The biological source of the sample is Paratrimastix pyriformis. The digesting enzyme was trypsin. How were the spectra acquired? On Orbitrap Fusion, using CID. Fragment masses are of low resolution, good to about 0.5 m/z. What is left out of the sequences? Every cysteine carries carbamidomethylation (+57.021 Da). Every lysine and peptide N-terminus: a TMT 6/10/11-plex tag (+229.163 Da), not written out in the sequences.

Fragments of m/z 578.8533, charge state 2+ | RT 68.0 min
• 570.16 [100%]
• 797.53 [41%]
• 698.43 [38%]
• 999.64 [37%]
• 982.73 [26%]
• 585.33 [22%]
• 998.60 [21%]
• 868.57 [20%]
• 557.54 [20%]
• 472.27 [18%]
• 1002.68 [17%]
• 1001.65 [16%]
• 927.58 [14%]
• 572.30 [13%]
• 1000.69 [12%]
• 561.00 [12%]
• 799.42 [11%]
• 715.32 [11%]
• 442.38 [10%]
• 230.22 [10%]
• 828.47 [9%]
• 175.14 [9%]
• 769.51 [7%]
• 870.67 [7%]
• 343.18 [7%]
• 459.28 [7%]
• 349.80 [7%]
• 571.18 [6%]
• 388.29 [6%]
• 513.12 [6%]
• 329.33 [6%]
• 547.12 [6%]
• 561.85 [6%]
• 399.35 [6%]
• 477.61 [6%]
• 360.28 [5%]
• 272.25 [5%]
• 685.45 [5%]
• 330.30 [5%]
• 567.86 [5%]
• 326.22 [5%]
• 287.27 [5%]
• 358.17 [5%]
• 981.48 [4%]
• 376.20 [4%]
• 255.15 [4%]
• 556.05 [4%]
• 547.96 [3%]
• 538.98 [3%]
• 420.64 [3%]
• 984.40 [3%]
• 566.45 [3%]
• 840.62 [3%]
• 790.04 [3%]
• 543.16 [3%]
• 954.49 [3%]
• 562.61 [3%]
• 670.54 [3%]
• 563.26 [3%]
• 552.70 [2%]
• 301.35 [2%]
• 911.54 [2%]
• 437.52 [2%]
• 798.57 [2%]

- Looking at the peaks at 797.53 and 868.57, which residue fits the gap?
  A difference of 71.04 is observed; it matches alanine (A), residue mass 71.04.

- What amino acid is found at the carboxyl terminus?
  Residue: arginine (R).

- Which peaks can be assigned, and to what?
  175.14 = y1, 360.28 = y3, 459.28 = y4, 230.22 = y4(2+), 572.30 = y5, 685.45 = y6, 799.42 = y7, 870.67 = y8, 287.27 = b1, 358.17 = b2, 472.27 = b3, 585.33 = b4, 698.43 = b5, 797.53 = b6, 868.57 = b7, 982.73 = b8, 272.25 = y2-NH3, 769.51 = a6, 570.16 = precursor-H2O(2+), 798.57 = b6 13C

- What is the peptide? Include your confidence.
  GANILVANR, firm, 99%

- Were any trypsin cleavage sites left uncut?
  None.

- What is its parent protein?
  Serine/threonine-protein kinase sepA (PAPYR_5555, A0ABQ8UH66), residues 140 to 148.

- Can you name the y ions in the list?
  y1, y3, y4, y5, y6, y7 and y8.

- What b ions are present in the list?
  b1, b2, b3, b4, b5, b6, b7 and b8.